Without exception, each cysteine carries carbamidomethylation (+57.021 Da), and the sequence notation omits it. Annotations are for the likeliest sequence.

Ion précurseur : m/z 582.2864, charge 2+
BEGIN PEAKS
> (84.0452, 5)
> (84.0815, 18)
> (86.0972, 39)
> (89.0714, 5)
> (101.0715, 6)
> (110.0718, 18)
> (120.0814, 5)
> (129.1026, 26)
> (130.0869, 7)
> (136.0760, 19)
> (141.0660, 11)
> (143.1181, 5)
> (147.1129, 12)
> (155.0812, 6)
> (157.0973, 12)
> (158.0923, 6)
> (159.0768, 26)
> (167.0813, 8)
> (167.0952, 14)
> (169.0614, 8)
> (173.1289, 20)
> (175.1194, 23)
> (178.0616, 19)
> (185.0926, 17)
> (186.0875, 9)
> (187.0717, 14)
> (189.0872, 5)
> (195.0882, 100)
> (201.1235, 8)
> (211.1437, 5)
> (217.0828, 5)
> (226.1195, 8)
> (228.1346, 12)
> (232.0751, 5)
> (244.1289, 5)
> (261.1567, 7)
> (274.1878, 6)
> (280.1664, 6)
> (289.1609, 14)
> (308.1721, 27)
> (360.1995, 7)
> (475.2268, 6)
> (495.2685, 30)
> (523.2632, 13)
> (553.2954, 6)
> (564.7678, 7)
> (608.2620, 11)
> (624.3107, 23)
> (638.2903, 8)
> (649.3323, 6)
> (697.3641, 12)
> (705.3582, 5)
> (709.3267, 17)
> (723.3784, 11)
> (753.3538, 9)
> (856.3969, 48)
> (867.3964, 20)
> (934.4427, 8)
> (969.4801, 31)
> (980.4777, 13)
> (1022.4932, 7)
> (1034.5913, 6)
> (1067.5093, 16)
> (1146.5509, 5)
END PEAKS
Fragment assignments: y1 = 175.1194 | y2 = 289.1609 | y4 = 475.2268 | y5 = 638.2903 | y6 = 709.3267 | y7 = 856.3969 | y8 = 969.4801 | b2 = 195.0882 | b3 = 308.1721 | y1-NH3 = 158.0923 | a2 = 167.0952 | int(GE-CO) = 159.0768 | int(GE-H2O) = 169.0614 | int(GE) = 187.0717 | immonium E-H2O = 84.0452 | immonium L/I = 86.0972 | immonium H = 110.0718 | immonium F = 120.0814 | immonium Y = 136.0760
Proposed sequence: GHIFAYGENR, very high
Modified residues: none; Theoretical neutral mass: 1162.5520 Da; Share of listed intensity explained: 48%; Protein: Biotin carboxylase (SMACR_09567, A0A8S8ZG96); Position in protein: 499-508; Organism: Sordaria macrospora; Cleavage: one end was not made by the enzyme; Stretches of unproven order: G1-H2, G7-E8

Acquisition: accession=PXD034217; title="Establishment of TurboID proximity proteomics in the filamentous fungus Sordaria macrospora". The sample originates from Sordaria macrospora. Conditions of this sample: material: mycelium; medium: Sordaria Westergaard's medium with 50 nM biotin and 40 mg/L arginine; time: 4 days growth; treatment: biotin boost 10 µM, 30 min; extract: biotin affinity purification (Strep-Tactin). The protease here was trypsin. Spectrometer: Q Exactive HF. Where isotope peaks gave a fragment's charge, it was converted to its singly charged m/z.